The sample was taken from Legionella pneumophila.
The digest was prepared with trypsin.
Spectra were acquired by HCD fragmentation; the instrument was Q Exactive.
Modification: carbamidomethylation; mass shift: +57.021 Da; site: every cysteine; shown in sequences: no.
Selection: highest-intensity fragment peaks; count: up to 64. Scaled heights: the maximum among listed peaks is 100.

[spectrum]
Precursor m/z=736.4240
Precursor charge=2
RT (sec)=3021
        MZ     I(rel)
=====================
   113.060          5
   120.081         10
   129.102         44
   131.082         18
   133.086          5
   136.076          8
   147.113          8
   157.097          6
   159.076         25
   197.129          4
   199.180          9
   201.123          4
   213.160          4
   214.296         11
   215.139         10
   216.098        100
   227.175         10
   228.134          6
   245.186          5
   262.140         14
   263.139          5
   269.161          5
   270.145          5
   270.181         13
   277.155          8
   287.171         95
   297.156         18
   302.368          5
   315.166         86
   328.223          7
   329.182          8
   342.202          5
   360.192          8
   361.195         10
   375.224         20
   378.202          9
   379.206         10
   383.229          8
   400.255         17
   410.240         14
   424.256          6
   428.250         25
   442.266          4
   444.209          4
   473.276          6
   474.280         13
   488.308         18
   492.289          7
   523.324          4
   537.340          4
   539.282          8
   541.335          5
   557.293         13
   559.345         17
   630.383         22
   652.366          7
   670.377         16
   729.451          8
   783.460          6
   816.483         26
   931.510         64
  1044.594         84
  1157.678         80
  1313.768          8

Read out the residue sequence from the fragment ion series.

Neutral mass 1470.833 Da (precursor m/z 736.4240, 2+).

y series, C-terminal end first, starting from the mass of water plus a proton (19.018):
y1 147.113: +128.095 = K
y2 262.140: +115.027 = D
y3 375.224: +113.084 = L/I
y4 488.308: +113.084 = L/I
y5 559.345: +71.037 = A
y6 630.383: +71.038 = A
y7 729.451: +99.068 = V
y8 816.483: +87.032 = S
y9 931.510: +115.027 = D
y10 1044.594: +113.084 = L/I
y11 1157.678: +113.084 = L/I
y(n) 1313.768: +156.090 = a gap that may be R, or G + V (this step gives no order)
From the final y ion to the full peptide (MH+): 158.07 = a gap that may be A + S, or G + T (this step gives no order)

Starting from a proton (1.007), the b series reads from the N-terminus:
b2 159.076: +158.069 = a gap that may be A + S, or G + T (this step gives no order)
b3 216.098: +57.022 = G
b4 315.166: +99.068 = V
b5 428.250: +113.084 = L/I
b6 541.335: +113.085 = L/I

These singly charged ions give only part of the sequence: (158.069 Da)GVLLDSVAALLDK. Each L may be isoleucine.

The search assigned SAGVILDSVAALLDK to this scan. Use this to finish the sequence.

The gap of 158.069 is SA, calculated 158.069.
Calculated mass 1470.829 Da; observed 1470.833 Da.

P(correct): 0.99
What each peak is: 216.098 b3 | 287.171 a4 | 315.166 b4 | 1044.594 y10 | 1157.678 y11 | 931.510 y9 | 129.102 y1-H2O | 816.483 y8 | 428.250 b5 | 159.076 b2 | 630.383 y6 | 375.224 y3 | 297.156 b4-H2O | 131.082 a2 | 488.308 y4 | 400.255 a5 | 559.345 y5 | 262.140 y2 | 410.240 b5-H2O | 270.181 int. GVI | 227.175 int. IL | 199.180 int. IL-CO | 1313.768 y13 | 147.113 y1 | 729.451 y7 | 329.182 int. SVAA | 228.134 int. AGV | 157.097 int. GV | 541.335 b6 | 342.202 int. ILD | 523.324 b6-H2O | 213.160 int. VI